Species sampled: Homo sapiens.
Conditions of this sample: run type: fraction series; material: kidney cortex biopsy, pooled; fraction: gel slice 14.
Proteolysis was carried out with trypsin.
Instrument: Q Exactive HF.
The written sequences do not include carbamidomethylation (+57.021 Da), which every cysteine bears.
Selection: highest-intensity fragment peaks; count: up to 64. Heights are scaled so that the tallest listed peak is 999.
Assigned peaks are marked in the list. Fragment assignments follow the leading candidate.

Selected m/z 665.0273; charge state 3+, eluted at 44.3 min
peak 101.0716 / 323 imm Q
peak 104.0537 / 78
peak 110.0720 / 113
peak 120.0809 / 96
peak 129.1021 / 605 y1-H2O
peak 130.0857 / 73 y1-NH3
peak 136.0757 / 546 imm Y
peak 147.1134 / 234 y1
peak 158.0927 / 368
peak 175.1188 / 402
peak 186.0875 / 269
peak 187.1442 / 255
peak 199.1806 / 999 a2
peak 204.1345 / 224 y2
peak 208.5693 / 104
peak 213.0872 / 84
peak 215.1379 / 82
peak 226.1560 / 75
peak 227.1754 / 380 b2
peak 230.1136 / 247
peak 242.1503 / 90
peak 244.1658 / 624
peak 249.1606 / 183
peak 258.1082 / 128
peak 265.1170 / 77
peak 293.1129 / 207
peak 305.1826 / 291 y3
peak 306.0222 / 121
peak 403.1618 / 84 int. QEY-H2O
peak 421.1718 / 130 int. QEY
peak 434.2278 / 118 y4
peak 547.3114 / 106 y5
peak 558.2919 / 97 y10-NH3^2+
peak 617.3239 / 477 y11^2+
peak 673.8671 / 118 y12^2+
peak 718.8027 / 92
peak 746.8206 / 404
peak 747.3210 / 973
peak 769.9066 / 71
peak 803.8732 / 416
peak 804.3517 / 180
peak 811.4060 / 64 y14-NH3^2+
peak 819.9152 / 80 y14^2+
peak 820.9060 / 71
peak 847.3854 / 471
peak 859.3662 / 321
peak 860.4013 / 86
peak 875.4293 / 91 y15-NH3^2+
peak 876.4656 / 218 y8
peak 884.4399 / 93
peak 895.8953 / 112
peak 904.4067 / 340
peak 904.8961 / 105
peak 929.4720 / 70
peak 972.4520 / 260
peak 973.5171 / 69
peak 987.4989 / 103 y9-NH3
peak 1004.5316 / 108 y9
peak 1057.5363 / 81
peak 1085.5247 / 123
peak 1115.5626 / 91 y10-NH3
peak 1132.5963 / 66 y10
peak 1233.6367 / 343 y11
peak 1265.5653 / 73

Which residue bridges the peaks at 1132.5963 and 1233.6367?
The interval measures 101.0404 and matches threonine (T), residue mass 101.0477.

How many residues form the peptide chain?
17 amino acid residues.

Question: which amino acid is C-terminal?
It is lysine (K).

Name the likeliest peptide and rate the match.
#1 ILQEYITQQSNKLETGK (confidence 99%)

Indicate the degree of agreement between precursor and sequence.
A theoretical m/z of 665.0249 puts the error at +3.7 ppm.

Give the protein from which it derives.
AP-1 complex subunit mu-2 (AP1M2, Q9Y6Q5), residues 130 to 146.

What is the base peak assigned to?
The identity of the m/z 199.1806 peak is a2: the first 2 residues (IL), charge 1+, minus CO.

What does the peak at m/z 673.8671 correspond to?
The peak at m/z 673.8671 belongs to y12^2+, i.e. the last 12 residues (ITQQSNKLETGK), charge 2+.